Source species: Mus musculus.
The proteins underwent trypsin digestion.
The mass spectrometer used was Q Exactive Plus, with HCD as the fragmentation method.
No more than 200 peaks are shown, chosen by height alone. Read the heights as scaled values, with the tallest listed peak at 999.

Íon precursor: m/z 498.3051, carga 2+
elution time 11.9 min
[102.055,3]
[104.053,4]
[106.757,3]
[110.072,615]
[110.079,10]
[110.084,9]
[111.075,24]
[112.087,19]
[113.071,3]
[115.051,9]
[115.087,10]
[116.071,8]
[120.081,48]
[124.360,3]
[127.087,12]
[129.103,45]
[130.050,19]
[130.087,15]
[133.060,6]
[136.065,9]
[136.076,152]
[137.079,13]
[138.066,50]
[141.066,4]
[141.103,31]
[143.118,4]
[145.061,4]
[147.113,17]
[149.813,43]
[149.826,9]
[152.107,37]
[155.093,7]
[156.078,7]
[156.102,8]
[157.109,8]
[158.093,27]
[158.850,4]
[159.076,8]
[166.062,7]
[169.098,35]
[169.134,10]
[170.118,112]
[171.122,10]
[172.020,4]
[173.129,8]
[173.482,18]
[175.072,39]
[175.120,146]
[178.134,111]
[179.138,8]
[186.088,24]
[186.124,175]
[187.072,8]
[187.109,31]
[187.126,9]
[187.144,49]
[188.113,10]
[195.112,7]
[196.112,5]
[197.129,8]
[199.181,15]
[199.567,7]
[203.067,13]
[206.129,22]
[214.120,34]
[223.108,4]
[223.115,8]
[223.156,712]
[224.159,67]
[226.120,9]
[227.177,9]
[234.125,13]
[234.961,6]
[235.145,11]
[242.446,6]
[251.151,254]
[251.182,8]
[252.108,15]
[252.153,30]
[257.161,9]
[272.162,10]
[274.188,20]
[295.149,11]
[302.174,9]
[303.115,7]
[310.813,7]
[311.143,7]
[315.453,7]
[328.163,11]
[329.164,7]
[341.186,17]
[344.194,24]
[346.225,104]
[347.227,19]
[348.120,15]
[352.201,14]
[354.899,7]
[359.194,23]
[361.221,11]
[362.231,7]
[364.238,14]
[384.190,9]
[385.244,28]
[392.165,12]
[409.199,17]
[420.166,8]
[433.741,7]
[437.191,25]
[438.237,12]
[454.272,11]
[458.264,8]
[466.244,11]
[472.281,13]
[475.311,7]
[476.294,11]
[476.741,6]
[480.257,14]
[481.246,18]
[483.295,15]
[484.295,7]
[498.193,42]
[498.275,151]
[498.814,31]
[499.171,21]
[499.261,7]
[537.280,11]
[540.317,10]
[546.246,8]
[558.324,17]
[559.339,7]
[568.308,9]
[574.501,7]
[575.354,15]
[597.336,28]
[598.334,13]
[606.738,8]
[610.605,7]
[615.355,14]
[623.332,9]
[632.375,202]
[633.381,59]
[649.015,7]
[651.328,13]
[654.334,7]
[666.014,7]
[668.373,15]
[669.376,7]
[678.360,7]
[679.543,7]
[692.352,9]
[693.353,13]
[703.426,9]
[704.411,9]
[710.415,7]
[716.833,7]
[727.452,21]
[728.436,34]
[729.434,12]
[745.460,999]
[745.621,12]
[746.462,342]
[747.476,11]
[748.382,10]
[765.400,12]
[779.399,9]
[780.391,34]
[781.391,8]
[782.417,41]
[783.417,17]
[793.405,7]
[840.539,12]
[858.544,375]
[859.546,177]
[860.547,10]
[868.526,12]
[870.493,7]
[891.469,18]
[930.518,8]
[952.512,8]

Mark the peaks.
y1 +R 175.120 | y2 +V 274.188 | y3 +S 361.221 | y4 +K(hib) 575.354 | y5 +G 632.375 | y6 +L 745.460 | y7 +I 858.544 | b2 +HI 251.151 | b3 +L 364.238 | y1-H2O 157.109 | y1-NH3 158.093 | y2-NH3 257.161 | y3-NH3 344.194 | y4-NH3 558.324 | y5-NH3 615.355 | y6-H2O 727.452 | y6-NH3 728.436 | y7-H2O 840.539 | b3-H2O 346.225 | b6-H2O 704.411 | a2 223.156 | internal SV-H2O 169.098 | internal SV 187.109 | internal IL-CO 199.181 | internal IL 227.177 | internal GK(hib) 272.162 | internal K(hib)S 302.174 | internal GK(hib)S-H2O 341.186 | internal GK(hib)S 359.194 | internal LGK(hib) 385.244 | internal GK(hib)SV 458.264 | internal LGK(hib)S 472.281 | immonium H 110.072 | immonium R-NH3 112.087 | immonium H isotope 111.075 | internal SV isotope 188.113 | a2 isotope 224.159 | b2 isotope 252.153 | b3-H2O isotope 347.227 | y5 isotope 633.381 | y6-NH3 isotope 729.434 | y6 isotope 746.462 | y7 isotope 859.546 | y7 2nd isotope 860.547

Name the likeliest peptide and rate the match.
#1 HILGK(hib)SVR, 90%

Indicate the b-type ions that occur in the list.
b2 and b3.